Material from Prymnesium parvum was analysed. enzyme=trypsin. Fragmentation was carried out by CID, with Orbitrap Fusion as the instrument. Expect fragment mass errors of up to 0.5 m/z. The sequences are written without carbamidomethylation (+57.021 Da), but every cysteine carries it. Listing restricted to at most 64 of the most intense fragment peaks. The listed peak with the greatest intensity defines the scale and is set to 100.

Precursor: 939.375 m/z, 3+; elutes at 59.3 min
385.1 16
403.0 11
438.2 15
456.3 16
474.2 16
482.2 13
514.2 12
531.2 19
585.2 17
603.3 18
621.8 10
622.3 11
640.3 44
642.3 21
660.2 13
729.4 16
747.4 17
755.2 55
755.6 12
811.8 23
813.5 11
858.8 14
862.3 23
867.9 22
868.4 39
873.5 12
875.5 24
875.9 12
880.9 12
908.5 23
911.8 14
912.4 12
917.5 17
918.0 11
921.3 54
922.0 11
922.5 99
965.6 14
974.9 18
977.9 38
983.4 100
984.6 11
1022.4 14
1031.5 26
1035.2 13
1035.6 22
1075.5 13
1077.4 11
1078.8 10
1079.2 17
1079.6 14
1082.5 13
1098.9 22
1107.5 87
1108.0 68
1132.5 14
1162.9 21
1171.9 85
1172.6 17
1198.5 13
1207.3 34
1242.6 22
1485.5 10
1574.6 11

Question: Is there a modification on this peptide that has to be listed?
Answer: Yes, namely oxidation on M25.

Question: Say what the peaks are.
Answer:
y4 482.2
y6 +SA 640.3
y7 +D 755.2
y8 +I 868.4
y9 +D 983.4
y10 +V 1082.5
y11 +C 1242.6
y11^2 621.8
y14 +GGE 1485.5
y15^2 +H 811.8
y16^2 +Q 875.9
y18^2 +GF 977.9
y19^2 +D 1035.6
y20^2 +S 1079.2
y21^2 +G 1107.5
y22^2 +E 1171.9
y23^2 +A 1207.3
b5 474.2
b6 +E 603.3
b7 +G 660.2
b8 +S 747.4
b9 +D 862.3
b16 1574.6
b17^2 +C 867.9
b18^2 +V 917.5
b19^2 +D 974.9
b20^2 +I 1031.5
b22^2 +DS 1132.5
y23-18^2 1198.5
b4-18 385.1
b5-18 456.3
b6-18 585.2
b7-18 642.3
b17-18^2 858.8
b18-18^2 908.5
b20-18^2 1022.4

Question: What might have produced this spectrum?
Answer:
* GTDEAEGSDGFQHGGECVDIDSASM[+15.9949]TK: 0.99

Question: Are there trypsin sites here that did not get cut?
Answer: There are none.

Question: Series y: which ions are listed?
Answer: y4, y6, y7, y8, y9, y10, y11, y14, y15, y16, y18, y19, y20, y21, y22 and y23.

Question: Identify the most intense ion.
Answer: m/z 983.4, ion y9, the last 9 residues (DIDSASMTK), charge 1+.

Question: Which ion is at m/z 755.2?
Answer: m/z 755.2: y7, the last 7 residues (DSASMTK), charge 1+.